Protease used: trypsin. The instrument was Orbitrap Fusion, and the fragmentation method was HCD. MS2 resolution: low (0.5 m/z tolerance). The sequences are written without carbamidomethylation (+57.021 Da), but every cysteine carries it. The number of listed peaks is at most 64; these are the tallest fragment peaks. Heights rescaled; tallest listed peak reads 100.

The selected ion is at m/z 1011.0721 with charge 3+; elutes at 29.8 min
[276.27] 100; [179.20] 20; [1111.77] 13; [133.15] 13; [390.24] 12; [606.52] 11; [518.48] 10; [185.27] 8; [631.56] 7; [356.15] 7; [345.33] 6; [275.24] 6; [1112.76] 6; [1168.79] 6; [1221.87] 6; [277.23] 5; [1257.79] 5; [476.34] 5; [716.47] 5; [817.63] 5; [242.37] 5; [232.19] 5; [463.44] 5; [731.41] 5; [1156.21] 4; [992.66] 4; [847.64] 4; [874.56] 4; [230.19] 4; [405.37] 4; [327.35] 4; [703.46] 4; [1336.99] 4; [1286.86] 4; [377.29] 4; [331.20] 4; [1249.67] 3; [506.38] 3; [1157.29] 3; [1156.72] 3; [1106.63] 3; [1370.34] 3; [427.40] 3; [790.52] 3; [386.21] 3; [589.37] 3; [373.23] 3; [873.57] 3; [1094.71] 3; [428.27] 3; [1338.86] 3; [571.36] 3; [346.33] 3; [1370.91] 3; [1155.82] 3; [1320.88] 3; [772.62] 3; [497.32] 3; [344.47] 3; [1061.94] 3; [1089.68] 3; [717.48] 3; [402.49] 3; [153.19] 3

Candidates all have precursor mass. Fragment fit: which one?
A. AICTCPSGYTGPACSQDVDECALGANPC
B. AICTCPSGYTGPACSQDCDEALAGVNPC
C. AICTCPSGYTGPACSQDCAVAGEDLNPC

A. b and y ions matched to peaks: 16 for A, 13 for B and 13 for C.

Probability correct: 99%
Annotation: 276.27 (y2) | 179.20 (y1) | 1111.77 (b10) | 390.24 (y3) | 606.52 (b5) | 518.48 (y5) | 185.27 (b2) | 631.56 (y6) | 345.33 (b3) | 1112.76 (b10 isotope) | 1168.79 (b11) | 1257.79 (b23++) | 992.66 (b9-H2O) | 327.35 (b3-H2O) | 703.46 (b6) | 1106.63 (y10) | 790.52 (b7) | 1320.88 (y12)